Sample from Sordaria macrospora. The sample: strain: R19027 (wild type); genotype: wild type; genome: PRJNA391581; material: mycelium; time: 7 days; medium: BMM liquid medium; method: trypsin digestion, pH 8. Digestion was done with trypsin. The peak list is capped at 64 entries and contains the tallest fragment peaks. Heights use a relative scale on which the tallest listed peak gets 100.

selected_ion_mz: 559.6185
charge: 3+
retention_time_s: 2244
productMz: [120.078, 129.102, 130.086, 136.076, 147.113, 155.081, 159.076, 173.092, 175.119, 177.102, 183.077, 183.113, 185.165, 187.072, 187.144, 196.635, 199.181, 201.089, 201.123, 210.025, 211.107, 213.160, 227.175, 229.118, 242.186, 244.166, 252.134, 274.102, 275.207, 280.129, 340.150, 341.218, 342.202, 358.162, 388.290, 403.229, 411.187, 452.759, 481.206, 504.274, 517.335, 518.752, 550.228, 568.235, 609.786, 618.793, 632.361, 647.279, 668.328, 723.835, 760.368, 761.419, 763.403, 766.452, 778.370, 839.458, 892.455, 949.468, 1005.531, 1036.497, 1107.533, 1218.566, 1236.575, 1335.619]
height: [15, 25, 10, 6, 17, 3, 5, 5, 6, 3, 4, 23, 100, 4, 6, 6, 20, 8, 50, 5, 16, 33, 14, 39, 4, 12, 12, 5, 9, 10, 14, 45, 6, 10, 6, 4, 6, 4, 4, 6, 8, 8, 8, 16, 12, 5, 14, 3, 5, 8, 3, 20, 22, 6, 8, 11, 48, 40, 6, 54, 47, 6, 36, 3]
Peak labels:
ion	m/z
a2	185.165
y9	1036.497
internal VE-CO	201.123
y10	1107.533
y8	949.468
internal VE	229.118
y11	1236.575
b2	213.160
y1-H2O	129.102
y6	763.403
y1	147.113
internal VE-H2O	211.107
internal EVE-H2O	340.150
y5	632.361
y11-H2O 2+	609.786
internal EVE	358.162
y1-NH3	130.086
y2	275.207
y13-H2O 2+	723.835
y4	517.335
y9 2+	518.752
y3	388.290
b3	342.202
y11-H2O	1218.566
y11 2+	618.793
y12 2+	668.328
internal SGE	274.102
internal AS	159.076
internal GE	187.072
internal LK	242.186
Assignment: LVEVEASGEMDELKK (99%)
Modified residues: none | Error: -0.1 ppm | Backbone bonds with an ion: 12 of 14 | From protein: histidine kinase (SMACR_00616, A0A8S8ZHC5) | Protein's organism: Sordaria macrospora | Neutral mass: 1675.834 Da